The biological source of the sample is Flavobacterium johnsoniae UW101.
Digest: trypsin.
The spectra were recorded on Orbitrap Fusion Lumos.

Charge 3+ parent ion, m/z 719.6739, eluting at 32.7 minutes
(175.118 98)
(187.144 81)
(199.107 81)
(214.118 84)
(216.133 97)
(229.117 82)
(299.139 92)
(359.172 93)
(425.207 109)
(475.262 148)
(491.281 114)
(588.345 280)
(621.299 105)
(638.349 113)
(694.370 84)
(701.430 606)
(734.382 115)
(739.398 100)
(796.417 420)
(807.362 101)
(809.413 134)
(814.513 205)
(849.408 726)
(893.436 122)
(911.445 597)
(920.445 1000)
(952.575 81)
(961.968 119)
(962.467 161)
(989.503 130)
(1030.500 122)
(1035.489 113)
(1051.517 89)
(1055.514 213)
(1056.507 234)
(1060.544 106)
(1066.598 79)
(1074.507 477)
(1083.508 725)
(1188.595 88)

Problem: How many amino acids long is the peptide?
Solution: 18 amino acid residues.

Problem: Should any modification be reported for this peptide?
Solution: No, none.

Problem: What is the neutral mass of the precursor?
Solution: Result 2156.000 Da; calc: (m/z − 1.00728) × 3.

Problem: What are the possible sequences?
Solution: TYREAIDAYYDGTFSKEK
Confidence: very high, 99%
Other possibilities: n/a

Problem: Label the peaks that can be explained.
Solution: 216.13 -> int(SK), 229.12 -> int(ID), 425.21 -> b7^2, 491.28 -> y4, 621.30 -> b5, 638.35 -> y5, 734.38 -> b6, 739.40 -> y6, 796.42 -> y7, 849.41 -> b7, 893.44 -> y8-H2O, 911.45 -> y8, 920.45 -> b8, 1055.51 -> a9, 1056.51 -> y9-H2O, 1074.51 -> y9, 1083.51 -> b9